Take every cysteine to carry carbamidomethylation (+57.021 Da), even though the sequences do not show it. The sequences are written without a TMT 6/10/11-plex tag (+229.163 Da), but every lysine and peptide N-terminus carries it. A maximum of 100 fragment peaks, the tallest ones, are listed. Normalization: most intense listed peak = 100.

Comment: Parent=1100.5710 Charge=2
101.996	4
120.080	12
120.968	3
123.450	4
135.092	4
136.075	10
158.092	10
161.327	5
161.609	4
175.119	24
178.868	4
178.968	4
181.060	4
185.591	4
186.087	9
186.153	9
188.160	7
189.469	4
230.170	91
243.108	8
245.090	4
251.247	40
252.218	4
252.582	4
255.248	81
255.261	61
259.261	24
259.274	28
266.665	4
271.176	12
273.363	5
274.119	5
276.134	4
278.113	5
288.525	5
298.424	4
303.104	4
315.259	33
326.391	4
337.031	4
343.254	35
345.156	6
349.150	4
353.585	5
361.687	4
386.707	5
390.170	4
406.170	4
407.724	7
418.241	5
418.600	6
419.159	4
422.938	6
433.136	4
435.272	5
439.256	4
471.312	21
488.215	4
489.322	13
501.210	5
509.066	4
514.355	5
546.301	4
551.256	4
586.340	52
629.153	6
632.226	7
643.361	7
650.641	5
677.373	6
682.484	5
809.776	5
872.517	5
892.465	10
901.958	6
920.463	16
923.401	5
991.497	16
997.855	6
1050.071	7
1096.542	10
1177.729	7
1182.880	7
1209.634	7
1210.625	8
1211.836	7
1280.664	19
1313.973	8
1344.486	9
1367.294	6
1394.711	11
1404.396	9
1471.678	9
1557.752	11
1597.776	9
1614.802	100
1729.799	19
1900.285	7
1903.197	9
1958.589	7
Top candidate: LQN(deam)GYNAIGFSQGGQFLR, 0.99
Mods: deamidation on N3
Precursor error: -0.0 ppm
Cleavages seen: 12 of 17
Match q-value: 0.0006
From protein: Palmitoyl-protein thioesterase 1 (MGAL_10B082626, A0A8B6D6E2)
Position in protein: 97-114
Organism: Mytilus galloprovincialis
Neutral mass: 2199.127 Da
Residues the ladder does not order: G9-F10, S11-Q12, G13-Q15, F16-L17
Fragment annotation: immonium F (120.080), immonium Y (136.075), y1-NH3 (158.092), y1 (175.119), intact tag (230.170), int. QGG (243.108), y2-NH3 (271.176), a1 (315.259), b1 (343.254), int. YNA (349.150), int. GYNA (406.170), y3-NH3 (418.241), y3 (435.272), b2 (471.312), y4-NH3 (546.301), b3 (586.340), b4 (643.361), y6 (677.373), y8 (892.465), b6 (920.463), b7 (991.497), y10 (1096.542), y11 (1209.634), y12 (1280.664), y13 (1394.711), y15-NH3 (1597.776), y15 (1614.802), y16 (1729.799)

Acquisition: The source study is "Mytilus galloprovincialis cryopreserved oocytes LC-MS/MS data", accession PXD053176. The sample was taken from Mytilus galloprovincialis. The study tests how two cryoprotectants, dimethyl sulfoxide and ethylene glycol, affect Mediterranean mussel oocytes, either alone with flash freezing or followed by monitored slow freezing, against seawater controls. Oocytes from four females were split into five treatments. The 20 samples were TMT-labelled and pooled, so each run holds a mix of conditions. Digestion of the proteins employed trypsin. Instrument used: LTQ Orbitrap Elite.